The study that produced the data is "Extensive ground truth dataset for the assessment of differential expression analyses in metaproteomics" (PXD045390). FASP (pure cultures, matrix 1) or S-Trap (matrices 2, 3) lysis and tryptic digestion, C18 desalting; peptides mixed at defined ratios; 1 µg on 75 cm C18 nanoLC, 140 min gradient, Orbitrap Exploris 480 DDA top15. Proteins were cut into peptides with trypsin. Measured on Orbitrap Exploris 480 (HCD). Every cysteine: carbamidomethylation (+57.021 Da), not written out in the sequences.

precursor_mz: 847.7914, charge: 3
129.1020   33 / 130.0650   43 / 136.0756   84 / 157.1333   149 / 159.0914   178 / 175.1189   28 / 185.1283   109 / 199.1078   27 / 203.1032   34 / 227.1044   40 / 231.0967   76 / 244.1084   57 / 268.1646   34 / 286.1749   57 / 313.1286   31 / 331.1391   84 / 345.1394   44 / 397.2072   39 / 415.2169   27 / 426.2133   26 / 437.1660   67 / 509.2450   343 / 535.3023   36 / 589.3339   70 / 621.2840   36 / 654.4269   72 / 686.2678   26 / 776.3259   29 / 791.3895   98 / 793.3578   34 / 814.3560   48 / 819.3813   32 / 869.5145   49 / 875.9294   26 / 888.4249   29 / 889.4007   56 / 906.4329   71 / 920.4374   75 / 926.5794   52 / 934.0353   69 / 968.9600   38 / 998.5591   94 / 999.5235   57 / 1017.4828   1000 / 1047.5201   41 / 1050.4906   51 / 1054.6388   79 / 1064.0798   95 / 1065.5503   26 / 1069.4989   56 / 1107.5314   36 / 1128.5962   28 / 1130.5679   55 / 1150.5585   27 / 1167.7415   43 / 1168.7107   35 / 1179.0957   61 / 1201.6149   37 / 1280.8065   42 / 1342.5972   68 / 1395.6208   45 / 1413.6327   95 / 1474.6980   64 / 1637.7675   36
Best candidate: ALTEMEEDQTLLIQSGKPIGLVR
Est. probability: 0.99
Mods: none
Chemical formula: C110H189N29O37S
Intensity explained: 23%
Cleavages seen: 11 of 22
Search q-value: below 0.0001
Observed mass: 2540.352 Da
Order not shown by the fragments: A1-L2, D8-L11, S15-K17, P18-V22
Peak labels:
129.1020   33 none / 130.0650   43 none / 136.0756   84 none / 157.1333   149 a2+ / 159.0914   178 none / 175.1189   28 y1+ / 185.1283   109 b2+ / 199.1078   27 none / 203.1032   34 none / 227.1044   40 none / 231.0967   76 none / 244.1084   57 none / 268.1646   34 b3-H2O+ / 286.1749   57 b3+ / 313.1286   31 none / 331.1391   84 none / 345.1394   44 int DQT / 397.2072   39 b4-H2O+ / 415.2169   27 b4+ / 426.2133   26 none / 437.1660   67 none / 509.2450   343 none / 535.3023   36 none / 589.3339   70 none / 621.2840   36 none / 654.4269   72 y6+ / 686.2678   26 none / 776.3259   29 none / 791.3895   98 none / 793.3578   34 none / 814.3560   48 none / 819.3813   32 none / 869.5145   49 y16++ / 875.9294   26 none / 888.4249   29 none / 889.4007   56 none / 906.4329   71 none / 920.4374   75 none / 926.5794   52 y9+ / 934.0353   69 y17++ / 968.9600   38 none / 998.5591   94 y18++ / 999.5235   57 none / 1017.4828   1000 none / 1047.5201   41 none / 1050.4906   51 none / 1054.6388   79 y10+ / 1064.0798   95 y19++ / 1065.5503   26 none / 1069.4989   56 none / 1107.5314   36 none / 1128.5962   28 y20++ / 1130.5679   55 none / 1150.5585   27 none / 1167.7415   43 none / 1168.7107   35 none / 1179.0957   61 none / 1201.6149   37 none / 1280.8065   42 y12+ / 1342.5972   68 none / 1395.6208   45 none / 1413.6327   95 none / 1474.6980   64 none / 1637.7675   36 none
Likely also present: WGSLYDALYGTDAIPESDGAEKGK, 3+, precursor 848.40. Ions: b2+ 244.1084, b3+ 331.1391, y6+ 589.3339, y8+ 791.3895, b8+ 906.4329, y9+ 920.4374, y10+ 1017.4828, b9+ 1069.4989, y11+ 1130.5679, b12+ 1342.5972, b13+ 1413.6327, y15+ 1474.6980, y16+ 1637.7675